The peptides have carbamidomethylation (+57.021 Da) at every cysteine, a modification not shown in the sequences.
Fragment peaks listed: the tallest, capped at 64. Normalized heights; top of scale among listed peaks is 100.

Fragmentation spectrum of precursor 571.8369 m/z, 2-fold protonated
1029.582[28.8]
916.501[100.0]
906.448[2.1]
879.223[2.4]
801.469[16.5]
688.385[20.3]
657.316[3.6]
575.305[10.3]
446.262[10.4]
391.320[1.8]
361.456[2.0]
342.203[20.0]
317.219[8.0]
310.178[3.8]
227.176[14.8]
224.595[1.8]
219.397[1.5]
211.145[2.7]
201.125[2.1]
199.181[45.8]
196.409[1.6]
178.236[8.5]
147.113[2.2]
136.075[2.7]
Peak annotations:
y1 +K: 147.113
y3 +GL: 317.219
y4 +E: 446.262
y5 +E: 575.305
y6 +L: 688.385
y7 +L: 801.469
y8 +D: 916.501
y9 +L: 1029.582
b2 +LL: 227.176
b3 +D: 342.203
a2: 199.181
Best candidate: LLDLLEEGLK (confident)
Chemical formula: C52H91N11O17; Calculated mass: 1141.6594 Da; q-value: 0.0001; Protein match: Probable arginine--tRNA ligase, cytoplasmic (LOC113497820, A0A7E5VYG1); Position in protein: 486-495; Protein's organism: Trichoplusia ni; Order not shown by the fragments: G8-L9

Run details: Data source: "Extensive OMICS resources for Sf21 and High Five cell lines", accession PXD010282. The study's record names Spodoptera frugiperda and Trichoplusia ni. Recorded for this sample: strain: High Five; material: cells; extract: tryptic peptides, high pH reversed-phase prefractionated; method: MaxQuant Andromeda peak list, HCD FTMS. Proteins were cut into peptides with trypsin. These are deconvoluted peaks, so an ion of higher charge, the precursor included, can appear at its 1+ m/z.